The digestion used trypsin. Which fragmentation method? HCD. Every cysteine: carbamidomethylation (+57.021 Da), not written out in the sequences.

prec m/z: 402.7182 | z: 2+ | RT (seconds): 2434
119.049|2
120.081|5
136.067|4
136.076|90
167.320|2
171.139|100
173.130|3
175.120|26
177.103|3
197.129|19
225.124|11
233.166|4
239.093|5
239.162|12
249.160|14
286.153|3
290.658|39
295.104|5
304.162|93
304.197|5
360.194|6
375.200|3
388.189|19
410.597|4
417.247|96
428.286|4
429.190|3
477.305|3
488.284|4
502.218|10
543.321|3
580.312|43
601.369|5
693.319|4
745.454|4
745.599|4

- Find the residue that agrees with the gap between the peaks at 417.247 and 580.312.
  The gap is 163.065, which matches tyrosine (Y), residue mass 163.063.

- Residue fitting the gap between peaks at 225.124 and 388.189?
  The observed gap, 163.065, agrees with the residue mass of tyrosine (Y), 163.063.

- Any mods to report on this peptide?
  Yep: cyclisation to pyroglutamate on the N-terminus.

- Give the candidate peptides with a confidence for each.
  [Gln->pyro-Glu]-QLYLER
Match confidence: good, 90%

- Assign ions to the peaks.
  imm. Y at 136.076, y1+ at 175.120, a2+ at 197.129, b2+ at 225.124, y2-H2O+ at 286.153, y4++ at 290.658, y2+ at 304.162, a3+ at 360.194, b3+ at 388.189, y3+ at 417.247, y4+ at 580.312

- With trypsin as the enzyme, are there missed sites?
  No missed sites.

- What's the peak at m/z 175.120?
  Peak m/z 175.120 -> y1+: the last residue (R), charge 1+.

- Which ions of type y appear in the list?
  y1, y2, y3 and y4.

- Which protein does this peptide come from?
  Actin-related protein 2 (ACTR2, P61160), residues 323 to 328.